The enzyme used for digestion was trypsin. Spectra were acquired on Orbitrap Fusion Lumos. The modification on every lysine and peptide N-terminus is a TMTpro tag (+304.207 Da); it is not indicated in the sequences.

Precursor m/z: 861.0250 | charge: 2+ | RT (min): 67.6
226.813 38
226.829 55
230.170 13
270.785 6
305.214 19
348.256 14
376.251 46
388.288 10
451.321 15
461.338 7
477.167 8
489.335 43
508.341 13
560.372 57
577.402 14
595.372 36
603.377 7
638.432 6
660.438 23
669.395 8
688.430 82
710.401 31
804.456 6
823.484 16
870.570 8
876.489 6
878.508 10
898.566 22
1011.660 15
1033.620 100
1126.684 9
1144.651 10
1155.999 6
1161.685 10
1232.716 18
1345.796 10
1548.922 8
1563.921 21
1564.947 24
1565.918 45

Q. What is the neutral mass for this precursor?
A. 1720.035 Da, which is the difference m/z − 1.00728 multiplied by 2.

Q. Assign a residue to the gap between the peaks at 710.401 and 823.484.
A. Delta = 113.083; match: leucine or isoleucine (L/I) (residue mass 113.084).

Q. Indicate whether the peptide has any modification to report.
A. The answer is no.

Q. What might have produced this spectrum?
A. ALAQPLIDSGK
Posterior probability: 99%
Competing matches: -

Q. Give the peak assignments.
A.
  305.214 tag ion
  348.256 a1
  376.251 b1
  451.321 y1
  461.338 a2
  489.335 b2
  508.341 y2
  560.372 b3
  595.372 y3
  660.438 a4
  688.430 b4
  710.401 y4
  823.484 y5
  870.570 a6
  898.566 b6
  1011.660 b7
  1033.620 y7
  1126.684 b8
  1144.651 y8-17
  1161.685 y8
  1232.716 y9
  1345.796 y10